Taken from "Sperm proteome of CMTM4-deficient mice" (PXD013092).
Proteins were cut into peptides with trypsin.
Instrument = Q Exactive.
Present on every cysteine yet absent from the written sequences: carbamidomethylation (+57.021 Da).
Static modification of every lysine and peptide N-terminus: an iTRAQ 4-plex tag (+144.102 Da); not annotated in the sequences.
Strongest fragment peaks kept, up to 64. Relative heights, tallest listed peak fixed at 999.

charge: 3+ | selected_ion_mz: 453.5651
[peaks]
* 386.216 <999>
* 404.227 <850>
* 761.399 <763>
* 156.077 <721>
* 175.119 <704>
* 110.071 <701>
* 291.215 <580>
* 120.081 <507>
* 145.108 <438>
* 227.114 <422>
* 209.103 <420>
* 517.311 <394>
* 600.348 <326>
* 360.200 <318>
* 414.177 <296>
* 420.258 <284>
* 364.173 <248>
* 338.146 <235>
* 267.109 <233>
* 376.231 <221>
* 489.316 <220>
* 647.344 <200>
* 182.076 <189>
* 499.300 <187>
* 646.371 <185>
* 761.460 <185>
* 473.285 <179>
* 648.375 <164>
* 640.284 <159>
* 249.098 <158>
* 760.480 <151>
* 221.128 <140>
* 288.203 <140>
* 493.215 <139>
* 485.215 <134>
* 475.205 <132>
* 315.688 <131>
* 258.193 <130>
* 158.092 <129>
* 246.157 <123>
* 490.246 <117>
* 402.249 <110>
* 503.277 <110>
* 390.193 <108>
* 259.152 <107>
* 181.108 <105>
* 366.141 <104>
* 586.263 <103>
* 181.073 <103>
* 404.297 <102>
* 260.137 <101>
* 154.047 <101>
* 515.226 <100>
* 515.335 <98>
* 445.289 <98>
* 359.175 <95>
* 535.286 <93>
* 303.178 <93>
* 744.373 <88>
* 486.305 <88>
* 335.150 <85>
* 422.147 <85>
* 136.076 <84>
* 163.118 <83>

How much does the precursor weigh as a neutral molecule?
Subtract 1.00728 from the m/z and multiply the result by 3: 1357.673 Da.

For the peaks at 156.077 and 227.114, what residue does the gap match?
Gap: 71.037 | Match: alanine (A) | Residue mass: 71.037

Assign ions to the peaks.
110.071: imm. H
120.081: imm. F
145.108: intact tag
156.077: y1
209.103: y2-H2O
227.114: y2
246.157: b1
249.098: EH-H2O internal
267.109: EH internal
303.178: b2
338.146: EHA internal
364.173: y3
376.231: a3
386.216: b3-H2O
404.227: b3
414.177: FEH internal
475.205: y4-H2O
485.215: FEHA internal
489.316: a4
493.215: y4
499.300: b4-H2O
515.226: TFEH internal
517.311: b4
600.348: b5-H2O
640.284: y5

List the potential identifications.
TGTITTFEHAH [very strong, 99%]

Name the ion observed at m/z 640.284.
It is y5 at m/z 640.284: the last 5 residues (FEHAH), charge 1+.

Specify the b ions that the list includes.
b1, b2, b3 and b4.

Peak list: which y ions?
y1, y2, y3, y4 and y5.